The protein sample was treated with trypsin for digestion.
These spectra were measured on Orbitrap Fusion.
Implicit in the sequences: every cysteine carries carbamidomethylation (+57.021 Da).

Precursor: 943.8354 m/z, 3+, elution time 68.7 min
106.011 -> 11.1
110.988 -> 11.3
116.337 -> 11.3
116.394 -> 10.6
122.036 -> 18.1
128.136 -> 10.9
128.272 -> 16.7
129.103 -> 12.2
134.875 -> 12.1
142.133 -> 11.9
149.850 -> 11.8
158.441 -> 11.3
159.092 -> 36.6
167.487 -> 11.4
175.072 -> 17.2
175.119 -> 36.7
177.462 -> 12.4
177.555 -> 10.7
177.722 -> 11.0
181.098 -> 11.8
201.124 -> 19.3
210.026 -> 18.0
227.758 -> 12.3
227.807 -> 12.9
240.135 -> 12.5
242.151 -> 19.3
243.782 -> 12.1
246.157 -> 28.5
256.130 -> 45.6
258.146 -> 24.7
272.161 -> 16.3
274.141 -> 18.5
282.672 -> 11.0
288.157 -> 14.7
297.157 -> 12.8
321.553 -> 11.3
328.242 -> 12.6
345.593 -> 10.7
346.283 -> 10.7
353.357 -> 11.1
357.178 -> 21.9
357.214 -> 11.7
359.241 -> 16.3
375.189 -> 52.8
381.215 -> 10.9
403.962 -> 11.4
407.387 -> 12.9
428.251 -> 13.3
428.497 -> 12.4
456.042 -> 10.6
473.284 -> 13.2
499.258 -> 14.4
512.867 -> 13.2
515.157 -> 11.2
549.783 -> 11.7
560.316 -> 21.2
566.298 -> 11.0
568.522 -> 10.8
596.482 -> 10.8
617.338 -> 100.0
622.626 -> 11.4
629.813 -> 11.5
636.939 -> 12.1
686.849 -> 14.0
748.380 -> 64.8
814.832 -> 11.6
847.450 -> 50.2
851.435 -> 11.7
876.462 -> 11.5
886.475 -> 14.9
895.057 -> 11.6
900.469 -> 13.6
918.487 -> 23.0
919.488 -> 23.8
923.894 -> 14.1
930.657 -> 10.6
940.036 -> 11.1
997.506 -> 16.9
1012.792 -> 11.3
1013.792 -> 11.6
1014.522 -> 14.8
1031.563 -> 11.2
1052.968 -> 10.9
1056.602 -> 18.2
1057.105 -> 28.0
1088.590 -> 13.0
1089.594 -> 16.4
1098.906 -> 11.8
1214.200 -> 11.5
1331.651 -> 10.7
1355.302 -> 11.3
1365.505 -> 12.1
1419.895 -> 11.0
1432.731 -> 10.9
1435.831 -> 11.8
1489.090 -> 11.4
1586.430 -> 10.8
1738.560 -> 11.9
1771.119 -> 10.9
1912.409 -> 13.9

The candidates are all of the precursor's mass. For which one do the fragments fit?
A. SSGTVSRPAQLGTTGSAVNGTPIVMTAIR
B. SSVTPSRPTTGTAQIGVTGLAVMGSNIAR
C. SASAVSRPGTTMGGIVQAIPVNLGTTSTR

B
Matches among the b and y ions: 3 for A, 15 for B and 1 for C.

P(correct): 0.99
Peaks accounted for:
- y1 +R, 175.119
- y2 +A, 246.157
- y3 +I, 359.241
- y4 +N, 473.284
- y5 +S, 560.316
- y6 +G, 617.338
- y7 +M, 748.380
- y8 +V, 847.450
- y9 +A, 918.487
- y10 +L, 1031.563
- y11 +G, 1088.590
- b2 +SS, 175.072
- b3 +V, 274.141
- b4 +T, 375.189
- b10, 1014.522
- y9-H2O, 900.469
- b3-H2O, 256.130
- b4-H2O, 357.178
- b10-NH3, 997.506
- b10-NH3++, 499.258
- int. GVT-H2O, 240.135
- int. GLA, 242.151
- int. GVT, 258.146
- int. TGL, 272.161
- int. SVT, 288.157
- y9 isotope, 919.488
- y11 isotope, 1089.594